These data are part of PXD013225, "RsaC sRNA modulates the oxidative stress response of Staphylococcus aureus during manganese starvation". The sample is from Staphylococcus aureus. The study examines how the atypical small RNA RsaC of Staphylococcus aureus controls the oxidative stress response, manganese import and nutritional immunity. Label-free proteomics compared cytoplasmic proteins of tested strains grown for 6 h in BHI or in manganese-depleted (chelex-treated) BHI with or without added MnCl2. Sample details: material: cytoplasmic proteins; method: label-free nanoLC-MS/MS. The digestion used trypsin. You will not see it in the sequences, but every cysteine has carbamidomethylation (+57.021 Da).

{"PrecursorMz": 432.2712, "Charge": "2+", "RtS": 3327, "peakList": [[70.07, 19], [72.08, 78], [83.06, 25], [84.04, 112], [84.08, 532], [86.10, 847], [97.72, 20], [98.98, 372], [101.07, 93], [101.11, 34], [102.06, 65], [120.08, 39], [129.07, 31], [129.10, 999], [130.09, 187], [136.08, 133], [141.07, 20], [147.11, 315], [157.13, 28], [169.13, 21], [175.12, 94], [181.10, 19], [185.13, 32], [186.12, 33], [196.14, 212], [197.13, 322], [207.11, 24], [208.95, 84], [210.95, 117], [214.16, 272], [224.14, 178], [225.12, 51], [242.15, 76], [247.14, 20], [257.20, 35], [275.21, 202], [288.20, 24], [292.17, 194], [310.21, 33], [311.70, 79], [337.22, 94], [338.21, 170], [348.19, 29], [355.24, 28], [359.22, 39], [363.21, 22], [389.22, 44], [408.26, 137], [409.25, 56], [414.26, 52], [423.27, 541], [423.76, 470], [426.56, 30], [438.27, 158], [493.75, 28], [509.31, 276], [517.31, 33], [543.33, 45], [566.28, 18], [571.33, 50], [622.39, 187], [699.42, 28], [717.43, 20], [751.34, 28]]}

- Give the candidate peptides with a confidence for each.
  QLLAYKK 0.99

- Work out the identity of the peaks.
  y(1): 147.11
y(2): 275.21
y(3): 438.27
y(4): 509.31
y(5): 622.39
y(5)^2+: 311.70
b(2): 242.15
b(3): 355.24
b(6): 717.43
b(6)^2+: 359.22
y(1)-H2O: 129.10
y(1)-NH3: 130.09
y(2)-H2O: 257.20
b(2)-H2O: 224.14
b(2)-NH3: 225.12
b(3)-H2O: 337.22
b(3)-NH3: 338.21
b(4)-H2O: 408.26
b(4)-NH3: 409.25
b(5)-H2O: 571.33
b(6)-H2O: 699.42
a(1): 101.07
a(2): 214.16
prec-H2O^2+: 423.27
prec-NH3^2+: 423.76
int(LA-CO): 157.13
int(LA): 185.13
int(YK): 292.17
int(LAY): 348.19
int(AYK): 363.21
Q-NH3 immonium: 84.04
K-NH3 immonium: 84.08
L/I immonium: 86.10
K immonium: 101.11
Y immonium: 136.08